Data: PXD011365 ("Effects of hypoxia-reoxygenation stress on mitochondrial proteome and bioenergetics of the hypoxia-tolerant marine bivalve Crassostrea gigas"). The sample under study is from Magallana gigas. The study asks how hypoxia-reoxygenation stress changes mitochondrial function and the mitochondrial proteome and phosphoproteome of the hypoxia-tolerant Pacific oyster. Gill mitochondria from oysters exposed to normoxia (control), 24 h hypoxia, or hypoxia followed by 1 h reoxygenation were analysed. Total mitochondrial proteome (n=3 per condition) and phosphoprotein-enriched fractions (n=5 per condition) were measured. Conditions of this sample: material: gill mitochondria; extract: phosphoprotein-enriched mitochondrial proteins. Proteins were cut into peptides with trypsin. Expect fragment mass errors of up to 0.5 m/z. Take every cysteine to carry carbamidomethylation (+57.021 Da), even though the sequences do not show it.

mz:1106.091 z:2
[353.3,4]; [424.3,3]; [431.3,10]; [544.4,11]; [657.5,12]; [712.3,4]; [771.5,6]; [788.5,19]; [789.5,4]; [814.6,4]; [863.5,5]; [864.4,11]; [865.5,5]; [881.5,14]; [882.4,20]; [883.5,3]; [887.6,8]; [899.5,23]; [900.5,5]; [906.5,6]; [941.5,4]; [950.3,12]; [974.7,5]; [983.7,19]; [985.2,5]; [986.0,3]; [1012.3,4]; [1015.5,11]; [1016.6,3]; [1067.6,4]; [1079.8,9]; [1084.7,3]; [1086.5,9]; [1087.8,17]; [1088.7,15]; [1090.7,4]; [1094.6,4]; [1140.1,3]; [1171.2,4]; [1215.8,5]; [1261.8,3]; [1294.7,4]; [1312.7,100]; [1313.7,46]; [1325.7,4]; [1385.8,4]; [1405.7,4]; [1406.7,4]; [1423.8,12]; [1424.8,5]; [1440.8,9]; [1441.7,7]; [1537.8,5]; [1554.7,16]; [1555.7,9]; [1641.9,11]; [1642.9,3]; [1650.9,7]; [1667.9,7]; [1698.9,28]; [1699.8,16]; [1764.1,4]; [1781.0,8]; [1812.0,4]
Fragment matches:
431.3 y4
544.4 y5
657.5 y6
788.5 y7
887.6 y8
1015.5 y9
1086.5 y10
1215.8 y11
1312.7 y12
1440.8 y13
1641.9 y15
1698.9 y16
1812.0 y17
906.5 y17^2+
950.3 y18^2+
899.5 b10
1423.8 b15
1667.9 b17
1781.0 b18
1294.7 y12-18
881.5 b10-18
882.4 b10-17
1405.7 b15-18
1406.7 b15-17
1650.9 b17-17
1554.7 b16 or y14
789.5 y7 isotope
883.5 b10-17 isotope
900.5 b10 isotope
1016.6 y9 isotope
1313.7 y12 isotope
1424.8 b15 isotope
1441.7 y13 isotope
1642.9 y15 isotope
1699.8 y16 isotope
ID: LGAASLGSNQPEAQVMIINAVK
Confidence in the match: 99%
Close rivals: none
Modifications: none
Theoretical neutral mass: 2210.1729 Da
Explained intensity: 73%
Bond coverage: 14 of 21
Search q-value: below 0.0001
Neutral mass: 2210.167 Da
Residues whose order the peaks leave open: L1-A4, S8-N9, N19-K22